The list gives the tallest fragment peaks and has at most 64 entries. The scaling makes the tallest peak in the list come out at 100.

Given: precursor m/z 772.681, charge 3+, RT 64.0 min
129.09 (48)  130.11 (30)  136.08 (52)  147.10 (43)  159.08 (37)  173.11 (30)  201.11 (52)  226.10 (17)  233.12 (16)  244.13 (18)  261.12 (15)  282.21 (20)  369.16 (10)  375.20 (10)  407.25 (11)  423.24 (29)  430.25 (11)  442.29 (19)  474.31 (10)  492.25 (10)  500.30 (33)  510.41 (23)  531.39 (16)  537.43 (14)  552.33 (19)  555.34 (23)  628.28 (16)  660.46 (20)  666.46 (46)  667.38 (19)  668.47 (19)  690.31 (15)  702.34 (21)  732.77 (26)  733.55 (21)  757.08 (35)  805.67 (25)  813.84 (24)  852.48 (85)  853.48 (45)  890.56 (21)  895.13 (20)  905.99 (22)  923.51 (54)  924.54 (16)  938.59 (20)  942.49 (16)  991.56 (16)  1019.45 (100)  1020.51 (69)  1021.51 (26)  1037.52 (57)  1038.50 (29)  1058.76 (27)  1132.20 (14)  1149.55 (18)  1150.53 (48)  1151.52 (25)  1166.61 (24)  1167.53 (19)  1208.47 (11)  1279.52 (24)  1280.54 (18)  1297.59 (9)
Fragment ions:
mz,ion
129.09,y1-H2O
136.08,imm Y
147.10,y1
159.08,imm W
173.11,a2
201.11,b2
423.24,y3
510.41,b9²⁺
552.33,y4
555.34,b5-H2O
666.46,y5
667.38,y5 M+1
668.47,y16³⁺
702.34,b6
732.77,b13²⁺
852.48,y6
853.48,y6 M+1
890.56,b8
923.51,y7
924.54,y7 M+1
938.59,b16-H2O²⁺
1019.45,b9
1020.51,b9 M+1
1037.52,y8
1038.50,y8 M+1
1058.76,y17²⁺
1149.55,y9-NH3
1150.53,b10
1151.52,b10 M+1
1166.61,y9
1167.53,y9 M+1
1279.52,b11
1280.54,b11 M+1
1297.59,y10
Interpretation: AELCRESTEMENAWNEYLK
Match confidence: firm
Explained intensity: 69% | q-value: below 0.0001 | Organism: Mus musculus | Neutral mass: 2315.021 Da | Residues whose order the peaks leave open: A1-E2, C4-E6, S7-T8, Y17-L18

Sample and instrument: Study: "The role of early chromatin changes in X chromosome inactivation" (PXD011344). Species: Mus musculus. Recorded for this sample: strain: TX1072 female embryonic stem cell line or derived clone; material: embryonic stem cell nuclear extract; extract: anti-FLAG immunoprecipitation, on-bead digest. The proteins had been digested by trypsin. Data were collected with HCD fragmentation on Orbitrap Fusion. Low-resolution MS/MS; allow 0.5 m/z on fragment masses.